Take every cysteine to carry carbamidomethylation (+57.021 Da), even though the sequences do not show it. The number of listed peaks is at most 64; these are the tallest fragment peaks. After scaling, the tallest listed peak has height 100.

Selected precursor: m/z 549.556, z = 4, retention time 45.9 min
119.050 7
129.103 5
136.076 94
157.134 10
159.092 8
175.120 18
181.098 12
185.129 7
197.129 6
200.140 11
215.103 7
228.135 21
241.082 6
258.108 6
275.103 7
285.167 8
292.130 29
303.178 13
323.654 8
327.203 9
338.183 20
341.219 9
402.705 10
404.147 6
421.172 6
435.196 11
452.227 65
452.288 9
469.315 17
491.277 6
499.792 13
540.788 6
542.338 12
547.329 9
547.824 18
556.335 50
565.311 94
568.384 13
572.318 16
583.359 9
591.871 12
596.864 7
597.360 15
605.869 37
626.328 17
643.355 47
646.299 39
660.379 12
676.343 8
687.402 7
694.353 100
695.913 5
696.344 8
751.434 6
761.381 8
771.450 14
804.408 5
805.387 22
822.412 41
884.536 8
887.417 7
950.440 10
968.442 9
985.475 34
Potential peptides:
- QRSSLAKINIVYQELNYR, 99%
Modifications: none
Protein match: Epithelial sodium channel subunit delta (SCNN1D, P51172)
Location: 658-675
Taxon: Homo sapiens
Residues whose order the peaks leave open: Q1-R2, S3-L5
Peak identities:
y1: 175.120
y2: 338.183
y3: 452.227
y4: 565.311
y5: 694.353
y6: 822.412
y7: 985.475
b2: 285.167
b5: 572.318
b6: 643.355
b7: 771.450
b8: 884.536
b9++: 499.792
b10++: 556.335
b11++: 605.869
b12++: 687.402
b13++: 751.434
y3-NH3: 435.196
y5-H2O: 676.343
y6-H2O: 804.408
y6-NH3: 805.387
y6-H2O++: 402.705
y7-NH3: 968.442
b6-NH3: 626.328
b9-NH3++: 491.277
b10-H2O++: 547.329
b10-NH3++: 547.824
b11-H2O++: 596.864
b11-NH3++: 597.360
internal LA-CO: 157.134
internal LA: 185.129
internal AK: 200.140
internal IN: 228.135
internal QE: 258.108
internal YQ: 292.130
internal NIV: 327.203
internal INI: 341.219
internal YQE: 421.172
internal KINI: 469.315
Imm-Y: 136.076

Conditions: The sample originates from Homo sapiens. Cleaved with trypsin. Peptides were fragmented with HCD.